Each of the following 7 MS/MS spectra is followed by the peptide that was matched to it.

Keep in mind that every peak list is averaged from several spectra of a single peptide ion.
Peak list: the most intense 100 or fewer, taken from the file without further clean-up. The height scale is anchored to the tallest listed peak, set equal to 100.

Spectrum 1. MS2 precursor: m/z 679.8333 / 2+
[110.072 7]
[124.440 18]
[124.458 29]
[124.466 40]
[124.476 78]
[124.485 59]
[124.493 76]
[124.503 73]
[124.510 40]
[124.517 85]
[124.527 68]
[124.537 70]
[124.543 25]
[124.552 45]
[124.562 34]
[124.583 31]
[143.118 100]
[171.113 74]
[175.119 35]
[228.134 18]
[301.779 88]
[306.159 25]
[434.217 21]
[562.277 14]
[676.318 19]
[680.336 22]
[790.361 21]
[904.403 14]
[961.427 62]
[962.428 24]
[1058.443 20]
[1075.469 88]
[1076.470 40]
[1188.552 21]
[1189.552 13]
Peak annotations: 175.119 is y1+ +R, 306.159 is y2+ +M, 434.217 is y3+ +Q, 562.277 is y4+ +Q, 676.318 is y5+ +N, 790.361 is y6+ +N, 904.403 is y7+ +N, 961.427 is y8+ +G, 1075.469 is y9+ +N, 1188.552 is y10+ +I, 171.113 is b2+ +AV, 1058.443 is y9-NH3+, 143.118 is a2+, 962.428 is y8+ 13C, 1076.470 is y9+ 13C, 1189.552 is y10+ 13C
Possible peptides:
1. AVINGNNNQQMR, probability 99%
Modifications: none
Monoisotopic mass: 1357.6521 Da
Cleavages seen: 10 of 11
Taxon: Escherichia coli

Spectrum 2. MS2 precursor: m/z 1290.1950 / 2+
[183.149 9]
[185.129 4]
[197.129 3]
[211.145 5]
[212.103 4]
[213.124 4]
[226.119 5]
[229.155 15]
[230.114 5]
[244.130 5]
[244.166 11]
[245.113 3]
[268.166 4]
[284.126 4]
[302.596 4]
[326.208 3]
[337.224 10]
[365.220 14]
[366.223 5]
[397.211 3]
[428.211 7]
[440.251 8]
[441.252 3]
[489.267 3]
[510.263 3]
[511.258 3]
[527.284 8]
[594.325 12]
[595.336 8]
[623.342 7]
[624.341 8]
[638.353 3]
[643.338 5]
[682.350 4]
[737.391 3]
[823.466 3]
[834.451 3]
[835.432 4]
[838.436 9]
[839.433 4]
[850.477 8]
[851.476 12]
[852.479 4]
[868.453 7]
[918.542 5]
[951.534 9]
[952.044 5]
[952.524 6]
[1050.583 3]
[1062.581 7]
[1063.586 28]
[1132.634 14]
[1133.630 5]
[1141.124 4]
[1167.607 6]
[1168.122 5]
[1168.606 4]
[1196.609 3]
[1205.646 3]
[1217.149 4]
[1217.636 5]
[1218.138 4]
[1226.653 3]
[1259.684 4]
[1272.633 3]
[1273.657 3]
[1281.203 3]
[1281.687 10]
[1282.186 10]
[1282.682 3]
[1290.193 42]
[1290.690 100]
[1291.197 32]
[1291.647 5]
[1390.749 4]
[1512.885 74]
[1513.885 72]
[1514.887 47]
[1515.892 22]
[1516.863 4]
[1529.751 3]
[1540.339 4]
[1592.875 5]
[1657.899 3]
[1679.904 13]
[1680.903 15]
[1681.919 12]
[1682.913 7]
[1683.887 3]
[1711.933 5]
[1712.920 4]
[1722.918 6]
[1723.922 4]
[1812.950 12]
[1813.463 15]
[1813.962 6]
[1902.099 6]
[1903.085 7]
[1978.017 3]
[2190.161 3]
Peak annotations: 489.267 is y4+, 868.453 is y7+ +HEL, 1196.609 is y10+ +RGD, 1592.875 is y14+, 1902.099 is y17+ +PLV, 951.534 is y17++, 1711.933 is b17+, 1978.017 is b19+ +HE, 1167.607 is b22++ +LNE, 1217.149 is b23++ +V, 229.155 is y2-NH3+, 1390.749 is y12-H2O+, 1281.203 is parent-H2O++, 1281.687 is parent-NH3++, 1290.193 is parent++, 952.044 is y17++ 13C, 1168.122 is b22++ 13C, 1168.606 is b22++ 13C2, 1217.636 is b23++ 13C, 1218.138 is b23++ 13C2, 1282.186 is parent-NH3++ 13C, 1282.682 is parent-NH3++ 13C2, 1290.690 is parent++ 13C, 1291.197 is parent++ 13C2, 1712.920 is b17+ 13C, 1903.085 is y17+ 13C
Possible peptides:
1. AVEGSSFPLVALLVRGDHELNEVK, probability 90%
Modifications: none
Monoisotopic mass: 2578.3755 Da
Cleavages seen: 8 of 23

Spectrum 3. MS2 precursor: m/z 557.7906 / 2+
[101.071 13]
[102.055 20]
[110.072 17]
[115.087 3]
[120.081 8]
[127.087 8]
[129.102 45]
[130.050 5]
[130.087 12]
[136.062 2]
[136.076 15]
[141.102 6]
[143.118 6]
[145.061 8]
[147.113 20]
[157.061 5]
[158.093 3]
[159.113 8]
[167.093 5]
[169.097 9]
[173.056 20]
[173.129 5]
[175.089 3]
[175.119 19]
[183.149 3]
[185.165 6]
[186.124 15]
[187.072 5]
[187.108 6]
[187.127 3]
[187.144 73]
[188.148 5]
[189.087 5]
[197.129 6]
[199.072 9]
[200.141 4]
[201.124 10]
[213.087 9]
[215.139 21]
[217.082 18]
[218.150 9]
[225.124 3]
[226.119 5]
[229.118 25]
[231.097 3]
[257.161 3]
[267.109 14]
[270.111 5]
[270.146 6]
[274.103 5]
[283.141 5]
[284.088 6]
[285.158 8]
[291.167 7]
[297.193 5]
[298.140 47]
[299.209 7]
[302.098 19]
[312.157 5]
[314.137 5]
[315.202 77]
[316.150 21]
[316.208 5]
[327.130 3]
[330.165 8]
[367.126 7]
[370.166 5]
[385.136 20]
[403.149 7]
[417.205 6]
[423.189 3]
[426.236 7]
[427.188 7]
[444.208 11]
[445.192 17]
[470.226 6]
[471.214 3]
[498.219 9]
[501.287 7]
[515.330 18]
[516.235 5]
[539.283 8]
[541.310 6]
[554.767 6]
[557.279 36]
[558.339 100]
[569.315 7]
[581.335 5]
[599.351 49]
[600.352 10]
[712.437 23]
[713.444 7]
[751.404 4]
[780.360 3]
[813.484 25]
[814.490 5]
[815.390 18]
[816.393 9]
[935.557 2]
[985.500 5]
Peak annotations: 147.113 is y1+ +K, 218.150 is y2+ +A, 315.202 is y3+ +P, 599.351 is y6+ +VGQ, 712.437 is y7+ +L, 813.484 is y8+ +T, 173.056 is b2+ +DG, 302.098 is b3+ +E, 403.149 is b4+ +T, 516.235 is b5+ +L, 129.102 is y1-H2O+, 130.087 is y1-NH3+, 200.141 is y2-H2O+, 201.124 is y2-NH3+, 297.193 is y3-H2O+, 426.236 is y4-NH3+, 284.088 is b3-H2O+, 385.136 is b4-H2O+, 498.219 is b5-H2O+, 145.061 is a2+, 274.103 is a3+, 283.141 is int. GQP, 285.158 is int. VGQ, 101.071 is Q immonium, 102.055 is E immonium, 316.208 is y3+ 13C, 600.352 is y6+ 13C, 713.444 is y7+ 13C, 814.490 is y8+ 13C
Possible peptides:
1. DGETLVGQPAK, probability 99%
Modifications: none
Monoisotopic mass: 1113.5666 Da
Cleavages seen: 7 of 10
Taxon: Escherichia coli

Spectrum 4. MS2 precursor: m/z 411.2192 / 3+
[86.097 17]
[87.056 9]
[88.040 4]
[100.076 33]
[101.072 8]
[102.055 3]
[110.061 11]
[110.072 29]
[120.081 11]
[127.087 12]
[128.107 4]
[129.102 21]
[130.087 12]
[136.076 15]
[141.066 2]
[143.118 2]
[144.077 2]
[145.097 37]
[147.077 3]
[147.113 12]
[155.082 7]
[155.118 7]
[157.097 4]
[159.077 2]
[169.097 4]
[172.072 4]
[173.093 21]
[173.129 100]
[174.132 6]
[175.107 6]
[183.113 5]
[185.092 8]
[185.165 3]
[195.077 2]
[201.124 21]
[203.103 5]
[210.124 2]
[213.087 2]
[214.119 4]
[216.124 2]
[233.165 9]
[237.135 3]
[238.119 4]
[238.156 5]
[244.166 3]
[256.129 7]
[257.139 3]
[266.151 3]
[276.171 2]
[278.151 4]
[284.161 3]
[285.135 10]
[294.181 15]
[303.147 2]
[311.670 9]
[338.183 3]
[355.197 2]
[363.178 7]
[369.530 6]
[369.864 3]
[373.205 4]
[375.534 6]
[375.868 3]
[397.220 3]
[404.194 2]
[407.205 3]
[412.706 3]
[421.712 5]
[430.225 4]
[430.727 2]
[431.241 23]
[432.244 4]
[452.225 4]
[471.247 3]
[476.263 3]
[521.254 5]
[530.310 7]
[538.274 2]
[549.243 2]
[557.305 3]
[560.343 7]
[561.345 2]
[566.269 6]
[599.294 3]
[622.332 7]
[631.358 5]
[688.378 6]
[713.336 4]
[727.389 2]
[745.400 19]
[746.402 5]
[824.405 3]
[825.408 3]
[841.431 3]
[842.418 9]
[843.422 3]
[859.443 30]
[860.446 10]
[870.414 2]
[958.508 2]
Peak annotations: 147.113 is y1+ +K, 294.181 is y2+ +F, 431.241 is y3+ +H, 216.124 is y3++, 530.310 is y4+ +V, 631.358 is y5+ +T, 688.378 is y6+ +G, 745.400 is y7+ +G, 859.443 is y8+ +N, 430.225 is y8++, 958.508 is y9+ +V, 173.093 is b2+ +AT, 373.205 is b4+ +TV, 129.102 is y1-H2O+, 130.087 is y1-NH3+, 276.171 is y2-H2O+, 727.389 is y7-H2O+, 841.431 is y8-H2O+, 842.418 is y8-NH3+, 421.712 is y8-NH3++, 471.247 is y9-NH3++, 155.082 is b2-H2O+, 256.129 is b3-H2O+, 355.197 is b4-H2O+, 145.097 is a2+, 338.183 is int. TVH, 87.056 is N immonium, 110.072 is H immonium, 120.081 is F immonium, 430.727 is y8++ 13C, 432.244 is y3+ 13C, 746.402 is y7+ 13C, 843.422 is y8-NH3+ 13C, 860.446 is y8+ 13C
Possible peptides:
1. ATTVNGGTVHFK, probability 99%
Modifications: none
Monoisotopic mass: 1230.6357 Da
Cleavages seen: 10 of 11
Taxon: Escherichia coli

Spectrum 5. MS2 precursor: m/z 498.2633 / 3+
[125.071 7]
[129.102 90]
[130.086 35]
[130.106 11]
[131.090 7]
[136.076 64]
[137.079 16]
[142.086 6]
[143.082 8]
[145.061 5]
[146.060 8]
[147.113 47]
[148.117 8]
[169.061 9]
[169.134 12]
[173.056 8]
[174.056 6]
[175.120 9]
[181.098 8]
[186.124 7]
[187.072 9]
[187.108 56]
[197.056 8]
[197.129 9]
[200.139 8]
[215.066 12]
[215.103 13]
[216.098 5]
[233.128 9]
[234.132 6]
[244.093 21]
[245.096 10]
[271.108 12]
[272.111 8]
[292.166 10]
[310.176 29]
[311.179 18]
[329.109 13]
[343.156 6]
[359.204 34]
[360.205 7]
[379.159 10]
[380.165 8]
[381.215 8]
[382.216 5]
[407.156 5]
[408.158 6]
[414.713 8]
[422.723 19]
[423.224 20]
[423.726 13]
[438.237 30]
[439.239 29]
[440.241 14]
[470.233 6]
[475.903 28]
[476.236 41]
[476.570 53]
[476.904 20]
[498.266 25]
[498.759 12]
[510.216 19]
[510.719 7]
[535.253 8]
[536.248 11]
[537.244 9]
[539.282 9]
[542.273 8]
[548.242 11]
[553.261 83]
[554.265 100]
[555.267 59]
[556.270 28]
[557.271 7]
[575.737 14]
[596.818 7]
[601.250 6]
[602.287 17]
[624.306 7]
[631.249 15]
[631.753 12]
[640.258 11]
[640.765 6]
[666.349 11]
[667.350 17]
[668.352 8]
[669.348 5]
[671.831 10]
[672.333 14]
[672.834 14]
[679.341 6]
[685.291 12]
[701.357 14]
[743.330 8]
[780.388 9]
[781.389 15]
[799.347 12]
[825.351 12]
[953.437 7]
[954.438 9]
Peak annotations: 175.120 is y1+ +R, 359.204 is y3+ +PS, 602.287 is y5+ +QD, 701.357 is y6+ +V, 596.818 is y10++, 173.056 is b2+ +DG, 679.341 is b6+, 145.061 is a2+, 498.266 is parent+++, 136.076 is Y immonium, 137.079 is Y immonium 13C, 360.205 is y3+ 13C
Possible peptides:
1. DGKSYKIVQDPSR, probability 90%
Modifications: none
Monoisotopic mass: 1491.7682 Da
Cleavages seen: 7 of 12
Taxon: Escherichia coli

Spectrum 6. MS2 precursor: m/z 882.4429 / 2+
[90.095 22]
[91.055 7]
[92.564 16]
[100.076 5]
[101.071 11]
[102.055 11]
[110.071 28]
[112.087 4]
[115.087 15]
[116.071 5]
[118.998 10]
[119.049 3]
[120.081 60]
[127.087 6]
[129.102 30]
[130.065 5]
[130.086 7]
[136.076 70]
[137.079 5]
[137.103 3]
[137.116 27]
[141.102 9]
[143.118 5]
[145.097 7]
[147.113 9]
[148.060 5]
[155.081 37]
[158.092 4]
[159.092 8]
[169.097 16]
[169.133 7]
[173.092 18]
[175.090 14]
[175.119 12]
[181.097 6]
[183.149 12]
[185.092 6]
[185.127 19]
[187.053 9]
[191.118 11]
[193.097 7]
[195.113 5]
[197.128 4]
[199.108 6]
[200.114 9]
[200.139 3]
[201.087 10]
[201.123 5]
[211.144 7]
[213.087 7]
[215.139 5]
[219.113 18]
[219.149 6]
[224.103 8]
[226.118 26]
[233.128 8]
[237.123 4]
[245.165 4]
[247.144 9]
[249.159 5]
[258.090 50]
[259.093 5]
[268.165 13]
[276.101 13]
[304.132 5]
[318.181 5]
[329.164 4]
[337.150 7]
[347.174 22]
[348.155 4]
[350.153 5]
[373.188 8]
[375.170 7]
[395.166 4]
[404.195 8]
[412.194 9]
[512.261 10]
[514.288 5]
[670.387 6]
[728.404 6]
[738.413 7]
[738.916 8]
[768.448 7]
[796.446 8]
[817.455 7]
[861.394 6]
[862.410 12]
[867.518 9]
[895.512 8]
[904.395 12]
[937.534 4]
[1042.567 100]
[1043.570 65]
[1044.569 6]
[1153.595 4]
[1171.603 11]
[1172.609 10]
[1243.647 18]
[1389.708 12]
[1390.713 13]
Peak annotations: 148.060 is y1+ +E, 514.288 is y5+, 670.387 is y6+ +R, 817.455 is y7+ +F, 1042.567 is y9+ +PQ, 1171.603 is y10+ +E, 1389.708 is y12+ +FA, 173.092 is b2+ +AT, 276.101 is b3+ +C, 375.170 is b4+ +V, 1153.595 is y10-H2O+, 155.081 is b2-H2O+, 258.090 is b3-H2O+, 145.097 is a2+, 347.174 is a4+, 268.165 is int. PAV, 304.132 is int. TCV, 318.181 is int. VFA, 348.155 is int. FAE, 350.153 is int. CVF, 373.188 is int. PQF, 101.071 is Q immonium, 102.055 is E immonium, 112.087 is R-NH3 immonium, 120.081 is F immonium, 259.093 is b3-H2O+ 13C, 1043.570 is y9+ 13C, 1044.569 is y9+ 13C2, 1172.609 is y10+ 13C, 1390.713 is y12+ 13C
Possible peptides:
1. ATCVFAEPQFRPAVVE, probability 99%
Modifications: none
Monoisotopic mass: 1762.8712 Da
Cleavages seen: 9 of 15
Taxon: Escherichia coli

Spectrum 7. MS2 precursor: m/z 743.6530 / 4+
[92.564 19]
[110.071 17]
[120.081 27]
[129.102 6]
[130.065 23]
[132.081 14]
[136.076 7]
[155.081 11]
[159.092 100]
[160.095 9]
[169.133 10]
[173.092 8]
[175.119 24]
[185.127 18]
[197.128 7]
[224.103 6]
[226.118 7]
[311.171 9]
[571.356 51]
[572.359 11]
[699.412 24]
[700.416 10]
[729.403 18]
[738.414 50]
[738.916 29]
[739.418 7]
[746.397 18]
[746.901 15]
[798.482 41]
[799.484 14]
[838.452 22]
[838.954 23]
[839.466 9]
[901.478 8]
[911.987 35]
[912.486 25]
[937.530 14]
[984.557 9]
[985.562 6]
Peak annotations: 175.119 is y1+ +R, 571.356 is y5+, 699.412 is y6+ +Q, 798.482 is y7+ +V, 984.557 is y8+ +W, 746.397 is b14++, 901.478 is b17++ +PVN, 169.133 is int. PV-CO, 197.128 is int. PV, 226.118 is int. QP, 311.171 is int. PVN, 110.071 is H immonium, 159.092 is W immonium, 160.095 is W immonium 13C, 572.359 is y5+ 13C, 700.416 is y6+ 13C, 746.901 is b14++ 13C, 799.484 is y7+ 13C, 985.562 is y8+ 13C
Possible peptides:
1. APLRDSAKHSVSELPVNWWVQPSVIR, probability 90%
Modifications: none
Monoisotopic mass: 2970.5828 Da
Cleavages seen: 7 of 25
Taxon: Escherichia coli

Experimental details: Species sampled: Escherichia coli. Fragmentation method: HCD.